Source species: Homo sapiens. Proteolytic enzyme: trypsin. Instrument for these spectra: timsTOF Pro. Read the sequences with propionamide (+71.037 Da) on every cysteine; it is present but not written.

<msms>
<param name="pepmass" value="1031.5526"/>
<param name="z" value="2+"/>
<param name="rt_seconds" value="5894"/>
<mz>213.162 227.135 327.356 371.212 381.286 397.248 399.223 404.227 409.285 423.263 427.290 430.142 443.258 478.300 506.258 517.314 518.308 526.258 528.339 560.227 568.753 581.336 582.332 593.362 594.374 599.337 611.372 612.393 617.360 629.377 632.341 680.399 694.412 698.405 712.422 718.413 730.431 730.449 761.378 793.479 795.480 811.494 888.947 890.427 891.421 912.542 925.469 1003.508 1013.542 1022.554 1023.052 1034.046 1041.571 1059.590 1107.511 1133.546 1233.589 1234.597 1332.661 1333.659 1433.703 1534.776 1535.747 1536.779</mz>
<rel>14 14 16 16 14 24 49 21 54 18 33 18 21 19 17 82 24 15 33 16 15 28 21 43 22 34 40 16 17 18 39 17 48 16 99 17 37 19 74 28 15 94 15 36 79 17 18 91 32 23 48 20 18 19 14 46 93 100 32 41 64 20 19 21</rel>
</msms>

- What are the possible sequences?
  1. LVTLTTTVTELEEDLGTAR (99%)

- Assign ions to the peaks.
  y11 isotope at 1234.597 | b7-H2O at 712.422 | b8-H2O at 811.494 | y11 at 1233.589 | y9 at 1003.508 | y5 at 517.314 | y7 at 761.378 | y13 at 1433.703 | b4-H2O at 409.285 | parent-NH3(2+) at 1023.052 | y12 isotope at 1333.659 | b6-H2O at 611.372 | y6 at 632.341 | b7 at 730.431 | y8 at 890.427 | b5 at 528.339 | b4 at 427.290 | y12 at 1332.661 | parent-H2O(2+) at 1022.554 | y4 at 404.227 | y14 at 1534.776 | b10 at 1059.590 | b6 at 629.377 | y17(2+) at 925.469 | b10-H2O at 1041.571 | b9-H2O at 912.542 | b2 at 213.162

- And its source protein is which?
  Liprin-alpha-4 (PPFIA4, O75335), residues 249 to 267.

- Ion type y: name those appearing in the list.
  y4, y5, y6, y7, y8, y9, y11, y12, y13, y14 and y17.

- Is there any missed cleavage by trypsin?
  Missed sites: 0.